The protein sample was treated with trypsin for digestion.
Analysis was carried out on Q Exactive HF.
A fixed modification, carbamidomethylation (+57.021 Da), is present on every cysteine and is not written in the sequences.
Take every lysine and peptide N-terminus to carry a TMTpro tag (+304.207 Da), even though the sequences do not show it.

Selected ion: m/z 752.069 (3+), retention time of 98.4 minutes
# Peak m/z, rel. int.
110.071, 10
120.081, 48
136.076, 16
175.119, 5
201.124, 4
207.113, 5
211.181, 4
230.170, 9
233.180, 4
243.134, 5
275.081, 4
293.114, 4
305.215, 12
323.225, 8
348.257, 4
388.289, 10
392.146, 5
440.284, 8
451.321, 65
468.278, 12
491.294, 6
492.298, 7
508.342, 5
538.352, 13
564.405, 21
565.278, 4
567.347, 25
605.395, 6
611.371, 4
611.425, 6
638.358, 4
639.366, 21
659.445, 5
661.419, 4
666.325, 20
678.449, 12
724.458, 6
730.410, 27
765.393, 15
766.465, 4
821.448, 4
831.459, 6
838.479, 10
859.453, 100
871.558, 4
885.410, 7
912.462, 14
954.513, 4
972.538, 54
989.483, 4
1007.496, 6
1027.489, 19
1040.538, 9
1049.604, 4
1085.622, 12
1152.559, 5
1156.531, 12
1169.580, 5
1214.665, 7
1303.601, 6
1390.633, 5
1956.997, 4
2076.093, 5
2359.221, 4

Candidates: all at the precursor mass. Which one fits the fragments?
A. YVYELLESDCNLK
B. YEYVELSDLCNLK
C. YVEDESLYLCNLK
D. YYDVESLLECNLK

A, namely YVYELLESDCNLK. b and y ions with a match: 13 for A, 6 for B, 7 for C and 5 for D.

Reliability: 0.99
What each peak is: imm. Y 136.076 | int EL 243.134 | int CN 275.081 | int YE 293.114 | cleaved tag 305.215 | a(1) 440.284 | y(1) 451.321 | b(1) 468.278 | y(2) 564.405 | b(2) 567.347 | y(3)-17 661.419 | y(3) 678.449 | b(3) 730.410 | y(4)-17 821.448 | a(4) 831.459 | y(4) 838.479 | b(4) 859.453 | b(5) 972.538 | y(6) 1040.538 | b(6) 1085.622 | y(7)-17 1152.559 | y(7) 1169.580 | b(7) 1214.665